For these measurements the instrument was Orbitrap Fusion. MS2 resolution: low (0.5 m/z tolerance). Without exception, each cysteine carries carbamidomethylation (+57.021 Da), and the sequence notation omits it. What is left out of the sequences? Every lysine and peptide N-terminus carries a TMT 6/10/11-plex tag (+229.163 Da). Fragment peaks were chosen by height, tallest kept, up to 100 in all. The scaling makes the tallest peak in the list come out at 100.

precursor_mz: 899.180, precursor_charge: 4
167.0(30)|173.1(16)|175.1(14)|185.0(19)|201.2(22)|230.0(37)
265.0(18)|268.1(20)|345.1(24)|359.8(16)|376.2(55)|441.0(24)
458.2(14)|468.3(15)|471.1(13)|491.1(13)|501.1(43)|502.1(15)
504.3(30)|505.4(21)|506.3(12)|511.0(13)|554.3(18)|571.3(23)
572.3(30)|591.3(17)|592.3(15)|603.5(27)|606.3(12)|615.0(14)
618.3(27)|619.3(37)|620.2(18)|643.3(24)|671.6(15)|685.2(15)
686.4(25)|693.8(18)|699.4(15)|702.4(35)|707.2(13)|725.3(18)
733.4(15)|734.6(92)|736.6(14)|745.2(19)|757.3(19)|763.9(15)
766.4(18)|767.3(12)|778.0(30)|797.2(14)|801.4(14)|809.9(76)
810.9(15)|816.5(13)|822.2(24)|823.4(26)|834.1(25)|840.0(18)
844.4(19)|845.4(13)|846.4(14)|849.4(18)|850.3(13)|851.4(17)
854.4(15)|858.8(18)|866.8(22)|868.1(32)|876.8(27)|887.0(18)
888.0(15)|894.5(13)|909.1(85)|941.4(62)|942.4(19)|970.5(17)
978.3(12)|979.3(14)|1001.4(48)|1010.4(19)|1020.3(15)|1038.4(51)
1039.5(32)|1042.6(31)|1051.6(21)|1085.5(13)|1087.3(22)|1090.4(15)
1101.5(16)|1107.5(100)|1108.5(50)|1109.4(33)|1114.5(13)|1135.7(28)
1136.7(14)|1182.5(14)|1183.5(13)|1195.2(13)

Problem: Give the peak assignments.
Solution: {"175.1": "y1", "345.1": "y3", "458.2": "y4", "501.1": "b2 or b7^2", "571.3": "y5", "643.3": "b10^2", "685.2": "b4", "686.4": "y6", "745.2": "b12^2", "757.3": "y7", "809.9": "b13^2", "844.4": "y8", "845.4": "y8+i", "909.1": "b15^2", "941.4": "y9", "942.4": "y9+i", "1001.4": "b7", "1010.4": "y10-H3PO4", "1042.6": "b18-H2O^2", "1051.6": "b18^2", "1090.4": "y10-H2O", "1107.5": "y11-H3PO4", "1114.5": "b8", "1195.2": "b21^2"}

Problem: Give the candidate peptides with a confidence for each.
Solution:
  RDPSSNDINGGM[Oxidation]EPTPSTVSTPS[Phospho]PSADLLGLR - 95%

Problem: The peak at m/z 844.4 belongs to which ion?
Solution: That's y8 at m/z 844.4, in other words the last 8 residues (SADLLGLR), charge 1+.

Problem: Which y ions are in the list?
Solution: y1, y3, y4, y5, y6, y7, y8 and y9.

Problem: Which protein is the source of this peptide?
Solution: AP-2 complex subunit alpha-1 (AP2A1, O95782), residues 633 to 664.

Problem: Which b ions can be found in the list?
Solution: b4, b7, b8, b10, b12, b13, b15, b18 and b21.